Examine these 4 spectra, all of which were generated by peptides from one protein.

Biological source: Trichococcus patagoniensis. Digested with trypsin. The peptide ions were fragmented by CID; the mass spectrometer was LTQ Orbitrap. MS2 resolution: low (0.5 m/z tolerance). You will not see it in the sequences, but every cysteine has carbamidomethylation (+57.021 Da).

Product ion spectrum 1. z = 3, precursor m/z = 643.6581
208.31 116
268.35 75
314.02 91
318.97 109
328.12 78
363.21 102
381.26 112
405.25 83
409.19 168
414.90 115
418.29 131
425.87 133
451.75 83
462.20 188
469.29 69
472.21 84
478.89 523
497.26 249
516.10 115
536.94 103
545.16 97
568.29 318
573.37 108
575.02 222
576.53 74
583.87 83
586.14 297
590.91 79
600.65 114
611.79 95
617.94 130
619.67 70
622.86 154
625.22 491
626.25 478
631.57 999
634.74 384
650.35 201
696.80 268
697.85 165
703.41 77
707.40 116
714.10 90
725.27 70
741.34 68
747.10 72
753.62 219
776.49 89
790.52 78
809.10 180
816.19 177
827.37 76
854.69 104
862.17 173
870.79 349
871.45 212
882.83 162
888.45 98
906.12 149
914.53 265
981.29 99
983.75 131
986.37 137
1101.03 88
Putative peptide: TSSFNVFKATSENGGQVR
Probability correct: 99%
Labelled peaks:
- 516.10: y5
- 696.80: y13 2+
- 827.37: y15 2+
- 870.79: y16 2+
- 914.53: y17 2+
- 586.14: b11 2+
- 650.35: b12 2+
- 707.40: b13 2+
- 741.34: y7-H2O
- 405.25: b4-H2O

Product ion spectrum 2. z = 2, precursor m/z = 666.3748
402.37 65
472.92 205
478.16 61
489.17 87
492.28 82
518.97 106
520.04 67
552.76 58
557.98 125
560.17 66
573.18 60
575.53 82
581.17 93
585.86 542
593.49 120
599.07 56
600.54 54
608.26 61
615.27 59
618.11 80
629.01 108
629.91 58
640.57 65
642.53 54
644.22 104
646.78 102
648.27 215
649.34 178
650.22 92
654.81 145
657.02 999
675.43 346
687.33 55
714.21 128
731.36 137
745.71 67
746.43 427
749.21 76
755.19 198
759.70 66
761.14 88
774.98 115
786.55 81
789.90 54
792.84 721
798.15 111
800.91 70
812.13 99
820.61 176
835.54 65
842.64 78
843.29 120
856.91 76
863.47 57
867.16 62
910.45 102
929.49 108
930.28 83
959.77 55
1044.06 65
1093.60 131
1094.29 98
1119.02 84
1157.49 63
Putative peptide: LVM[Oxidation]LLAGESNIR
Probability correct: 99%
Labelled peaks:
- 489.17: y4
- 618.11: y5
- 675.43: y6
- 746.43: y7
- 560.17: y10 2+
- 472.92: b4
- 714.21: b7
- 843.29: b8
- 1157.49: b11
- 657.02: precursor-H2O 2+

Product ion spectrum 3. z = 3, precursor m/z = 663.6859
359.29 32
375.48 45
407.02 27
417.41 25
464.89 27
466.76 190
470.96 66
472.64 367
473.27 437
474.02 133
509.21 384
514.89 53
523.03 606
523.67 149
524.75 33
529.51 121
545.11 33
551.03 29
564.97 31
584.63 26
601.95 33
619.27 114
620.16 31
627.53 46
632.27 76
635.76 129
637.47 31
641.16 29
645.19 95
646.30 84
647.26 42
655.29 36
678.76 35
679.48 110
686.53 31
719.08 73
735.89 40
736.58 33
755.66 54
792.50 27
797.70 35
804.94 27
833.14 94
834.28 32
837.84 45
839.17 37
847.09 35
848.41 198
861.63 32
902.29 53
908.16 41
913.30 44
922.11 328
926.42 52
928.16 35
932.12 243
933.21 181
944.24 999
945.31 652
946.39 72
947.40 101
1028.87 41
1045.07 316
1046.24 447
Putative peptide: VHQGEFYALPQSPQLFK
Probability correct: 99%
Labelled peaks:
- 407.02: y3
- 632.27: y5
- 847.09: y7
- 944.24: y8
- 472.64: y8 2+
- 529.51: y9 2+
- 551.03: b5
- 932.12: b8
- 466.76: b8 2+
- 1045.07: b9
- 523.03: b9 2+
- 635.76: b11 2+
- 679.48: b12 2+
- 848.41: b15 2+
- 922.11: b16 2+
- 833.14: a7
- 933.21: b8 iso1

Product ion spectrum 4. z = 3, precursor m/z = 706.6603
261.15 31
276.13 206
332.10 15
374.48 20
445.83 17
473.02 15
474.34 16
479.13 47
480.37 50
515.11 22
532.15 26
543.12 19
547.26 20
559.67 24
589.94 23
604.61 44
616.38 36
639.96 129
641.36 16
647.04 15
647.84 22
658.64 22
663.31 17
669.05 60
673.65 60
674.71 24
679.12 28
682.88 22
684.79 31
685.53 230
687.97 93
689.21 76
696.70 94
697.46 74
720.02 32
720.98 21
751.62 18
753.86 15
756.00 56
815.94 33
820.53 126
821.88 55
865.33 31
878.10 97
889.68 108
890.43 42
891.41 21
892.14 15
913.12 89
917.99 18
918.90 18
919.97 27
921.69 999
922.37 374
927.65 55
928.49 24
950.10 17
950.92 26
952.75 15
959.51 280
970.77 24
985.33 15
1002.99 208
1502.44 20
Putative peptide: ISYDEAM[Oxidation]NRFGSDKPDTR
Probability correct: 99%
Labelled peaks:
- 276.13: y2
- 616.38: y5
- 589.94: y10 2+
- 756.00: y13 2+
- 820.53: y14 2+
- 878.10: y15 2+
- 959.51: y16 2+
- 639.96: y16 3+
- 1002.99: y17 2+
- 669.05: y17 3+
- 479.13: b4
- 679.12: b6
- 815.94: b14 2+
- 921.69: b16 2+
- 685.53: b12-H2O 2+
- 913.12: b16-H2O 2+

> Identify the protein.
Aspartate--tRNA ligase (aspS, A0A2T5IKC0).

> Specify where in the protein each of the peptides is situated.
VHQGEFYALPQSPQLFK (187-203), ISYDEAMNRFGSDKPDTR (276-293), TSSFNVFKATSENGGQVR (307-324), LVMLLAGESNIR (539-550).

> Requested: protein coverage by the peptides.
The peptides include 65 of the 588 residues of the protein (11%).